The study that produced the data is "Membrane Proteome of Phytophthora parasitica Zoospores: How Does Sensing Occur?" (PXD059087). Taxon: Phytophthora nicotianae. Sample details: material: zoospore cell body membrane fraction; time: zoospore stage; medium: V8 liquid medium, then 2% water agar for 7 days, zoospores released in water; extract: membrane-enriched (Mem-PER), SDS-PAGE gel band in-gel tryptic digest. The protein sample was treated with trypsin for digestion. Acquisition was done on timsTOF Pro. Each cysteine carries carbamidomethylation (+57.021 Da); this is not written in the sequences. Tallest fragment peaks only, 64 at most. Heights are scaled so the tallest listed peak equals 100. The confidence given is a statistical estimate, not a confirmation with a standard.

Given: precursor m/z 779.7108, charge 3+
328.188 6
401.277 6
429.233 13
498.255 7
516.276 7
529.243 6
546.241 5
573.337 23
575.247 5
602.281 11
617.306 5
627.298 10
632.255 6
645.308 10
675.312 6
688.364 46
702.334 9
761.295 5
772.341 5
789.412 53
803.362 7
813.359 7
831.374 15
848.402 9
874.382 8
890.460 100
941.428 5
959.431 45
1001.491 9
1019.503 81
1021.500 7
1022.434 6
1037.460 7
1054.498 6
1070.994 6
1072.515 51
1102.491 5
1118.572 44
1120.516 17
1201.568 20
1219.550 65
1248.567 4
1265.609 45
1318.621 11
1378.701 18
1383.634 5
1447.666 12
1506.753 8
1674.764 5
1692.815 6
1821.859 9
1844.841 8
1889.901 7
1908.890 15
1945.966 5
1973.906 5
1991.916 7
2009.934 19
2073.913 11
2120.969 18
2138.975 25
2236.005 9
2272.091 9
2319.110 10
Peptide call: VVETSEGEQLM(+15.99)VETTDGDIIR - confident, 99%
Modified residues: oxidation on M11 | Elemental formula: C96H161N25O40S | Error: +2.2 ppm | Intensity explained: 77% | Cleavages seen: 15 of 20 | Observed mass: 2336.111 Da | Residues whose order the peaks leave open: G17-R21
Identified fragments: b3 = 328.188 | b4 = 429.233 | b5-H2O = 498.255 | y5 = 573.337 | b6-H2O = 627.298 | b6 = 645.308 | y6 = 688.364 | b7 = 702.334 | y7 = 789.412 | b8-H2O = 813.359 | b8 = 831.374 | y8 = 890.460 | b9-H2O = 941.428 | b9 = 959.431 | y9-H2O = 1001.491 | y9 = 1019.503 | b10-H2O = 1054.498 | b10 = 1072.515 | y10 = 1118.572 | b11 = 1219.550 | y11 = 1265.609 | b12 = 1318.621 | y12 = 1378.701 | b13 = 1447.666 | y13 = 1506.753 | y15 = 1692.815 | y16 = 1821.859 | y17 = 1908.890 | y18-H2O = 1991.916 | y18 = 2009.934 | y19-H2O = 2120.969 | y19 = 2138.975